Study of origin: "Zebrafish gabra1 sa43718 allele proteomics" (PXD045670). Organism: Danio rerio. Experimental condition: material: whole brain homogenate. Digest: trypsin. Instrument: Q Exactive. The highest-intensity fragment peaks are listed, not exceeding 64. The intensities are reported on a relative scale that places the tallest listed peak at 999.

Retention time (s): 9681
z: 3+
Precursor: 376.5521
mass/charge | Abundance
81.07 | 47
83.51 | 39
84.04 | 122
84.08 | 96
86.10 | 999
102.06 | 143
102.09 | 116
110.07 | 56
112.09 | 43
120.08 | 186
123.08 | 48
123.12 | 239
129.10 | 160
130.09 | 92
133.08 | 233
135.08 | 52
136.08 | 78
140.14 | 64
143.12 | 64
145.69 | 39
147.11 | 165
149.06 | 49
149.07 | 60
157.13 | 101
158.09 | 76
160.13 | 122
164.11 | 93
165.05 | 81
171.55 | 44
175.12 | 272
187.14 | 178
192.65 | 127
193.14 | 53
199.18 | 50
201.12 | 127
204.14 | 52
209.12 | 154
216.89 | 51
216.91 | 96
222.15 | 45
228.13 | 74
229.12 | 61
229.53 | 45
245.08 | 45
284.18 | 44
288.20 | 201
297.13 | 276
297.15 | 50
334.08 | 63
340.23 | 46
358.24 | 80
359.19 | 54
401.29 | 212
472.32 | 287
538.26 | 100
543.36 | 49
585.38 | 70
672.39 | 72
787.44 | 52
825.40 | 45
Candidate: GGIIDEAALLR, 0.99
PTMs: none; Calculated mass: 1126.6346 Da; Matched intensity: 37%; Source protein: D-3-phosphoglycerate dehydrogenase (phgdh, F1QEY8); Species: Danio rerio; Measured neutral mass: 1126.634 Da
Marked peaks: 175.12 = y1 +R | 288.20 = y2 +L | 401.29 = y3 +L | 472.32 = y4 +A | 543.36 = y5 +A | 787.44 = y7 +DE | 228.13 = b3 +GGI | 158.09 = y1-17 | 84.04 = imm. E-18 | 86.10 = imm. L/I | 102.06 = imm. E | 112.09 = imm. R-17